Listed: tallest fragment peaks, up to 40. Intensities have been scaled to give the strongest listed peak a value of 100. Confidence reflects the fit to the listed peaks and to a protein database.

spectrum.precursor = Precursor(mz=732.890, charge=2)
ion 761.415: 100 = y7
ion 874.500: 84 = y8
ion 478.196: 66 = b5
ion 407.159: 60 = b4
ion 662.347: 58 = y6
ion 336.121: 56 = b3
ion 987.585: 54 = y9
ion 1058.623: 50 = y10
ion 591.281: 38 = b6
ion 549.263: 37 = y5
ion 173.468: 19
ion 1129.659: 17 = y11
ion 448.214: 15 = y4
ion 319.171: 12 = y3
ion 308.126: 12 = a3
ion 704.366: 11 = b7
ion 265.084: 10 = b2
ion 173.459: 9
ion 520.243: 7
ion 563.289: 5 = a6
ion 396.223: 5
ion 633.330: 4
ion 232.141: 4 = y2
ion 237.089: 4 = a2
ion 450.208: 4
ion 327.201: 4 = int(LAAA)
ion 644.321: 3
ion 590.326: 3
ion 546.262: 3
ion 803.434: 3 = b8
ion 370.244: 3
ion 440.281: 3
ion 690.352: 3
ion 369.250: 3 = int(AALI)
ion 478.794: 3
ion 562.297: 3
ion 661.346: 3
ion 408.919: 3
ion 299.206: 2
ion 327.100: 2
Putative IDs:
- C[+47.9847]LAAALIVLTESGR	85%
Modifications: trioxidation on C1
Theoretical neutral mass: 1463.7654 Da
Matched intensity: 90%
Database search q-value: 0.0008
Neutral mass: 1463.765 Da

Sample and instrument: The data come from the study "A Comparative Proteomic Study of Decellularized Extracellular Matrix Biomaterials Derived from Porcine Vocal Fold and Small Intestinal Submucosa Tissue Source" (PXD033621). Sample organism: Sus scrofa. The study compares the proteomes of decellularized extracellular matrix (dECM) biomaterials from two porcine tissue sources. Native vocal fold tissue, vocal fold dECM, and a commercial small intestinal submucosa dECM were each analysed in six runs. Sample details: material: small intestinal submucosa; treatment: decellularized (commercial). The protease used was trypsin. Instrument used: Orbitrap Fusion.